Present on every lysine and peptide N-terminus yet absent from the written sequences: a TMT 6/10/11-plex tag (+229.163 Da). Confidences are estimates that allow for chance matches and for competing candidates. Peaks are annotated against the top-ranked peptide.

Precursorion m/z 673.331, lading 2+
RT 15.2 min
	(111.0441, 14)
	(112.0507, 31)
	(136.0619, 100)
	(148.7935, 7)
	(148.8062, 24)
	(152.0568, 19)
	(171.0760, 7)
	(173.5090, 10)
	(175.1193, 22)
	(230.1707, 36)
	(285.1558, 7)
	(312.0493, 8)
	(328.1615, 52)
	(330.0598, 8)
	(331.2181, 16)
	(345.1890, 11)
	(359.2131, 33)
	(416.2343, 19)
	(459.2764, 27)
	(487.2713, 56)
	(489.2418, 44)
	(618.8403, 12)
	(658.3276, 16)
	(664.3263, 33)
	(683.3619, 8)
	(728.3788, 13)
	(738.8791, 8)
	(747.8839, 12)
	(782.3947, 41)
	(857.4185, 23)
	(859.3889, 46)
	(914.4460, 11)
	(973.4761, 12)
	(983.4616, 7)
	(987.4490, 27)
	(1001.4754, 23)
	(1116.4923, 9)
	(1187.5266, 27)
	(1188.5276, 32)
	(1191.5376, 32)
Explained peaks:
| m/z | ion |
|---|---|
| 175.1193 | y1 |
| 345.1890 | y3 |
| 489.2418 | y5 |
| 859.3889 | y9 |
| 987.4490 | y11 |
| 359.2131 | b1 |
| 416.2343 | b2 |
| 487.2713 | b3 |
| 728.3788 | b6 |
| 857.4185 | b7 |
| 914.4460 | b8 |
| 1001.4754 | b9 |
| 328.1615 | y3-NH3 |
| 983.4616 | b9-H2O |
| 331.2181 | a1 |
| 459.2764 | a3 |
| 973.4761 | a9 |
| 664.3263 | precursor-H2O++ |
| 171.0760 | int P(+15.99)G |
| 230.1707 | intact tag |
Rank 1: EGAP(+15.99)GAEGSP(+15.99)GR
Probability correct: 0.70
Observed mass: 1344.647 Da

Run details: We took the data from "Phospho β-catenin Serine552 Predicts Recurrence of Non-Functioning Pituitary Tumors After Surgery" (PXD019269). The material is from Homo sapiens. The sample: material: pituitary tumour tissue; clinical group: non-functioning pituitary tumour; extract: TiO2 phosphopeptide enrichment; tmt channels: non-invasive/non-recurrent (126), invasive (127, 129), recurrent (130); fraction: bRPLC fraction 12. The proteins underwent trypsin digestion. Mass spectrometer LTQ Orbitrap, fragmentation HCD.